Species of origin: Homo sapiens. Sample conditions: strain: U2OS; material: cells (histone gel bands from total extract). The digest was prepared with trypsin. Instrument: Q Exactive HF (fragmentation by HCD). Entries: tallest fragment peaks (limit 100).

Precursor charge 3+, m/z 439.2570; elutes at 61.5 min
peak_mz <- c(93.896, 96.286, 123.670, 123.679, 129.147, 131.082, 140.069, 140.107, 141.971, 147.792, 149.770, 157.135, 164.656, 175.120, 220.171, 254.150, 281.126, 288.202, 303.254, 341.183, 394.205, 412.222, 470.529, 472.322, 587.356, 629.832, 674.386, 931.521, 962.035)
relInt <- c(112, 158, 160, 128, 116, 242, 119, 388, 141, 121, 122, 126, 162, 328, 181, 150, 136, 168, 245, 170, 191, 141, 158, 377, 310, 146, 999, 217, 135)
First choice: ASLISAVSDK(prop)LR, 90%
Modified residues: propionylation on K10
Calculated monoisotopic mass: 1314.7507 Da
Share of listed intensity explained: 45%
Source protein: Tumor susceptibility gene 101 protein (TSG101, Q99816)
Organism: Homo sapiens
Identified fragments:
m/z 674.386: y_5
m/z 472.322: y_3
m/z 175.120: y_1
m/z 587.356: y_4
m/z 131.082: a_2
m/z 931.521: y_8
m/z 288.202: y_2
m/z 254.150: b_3-H2O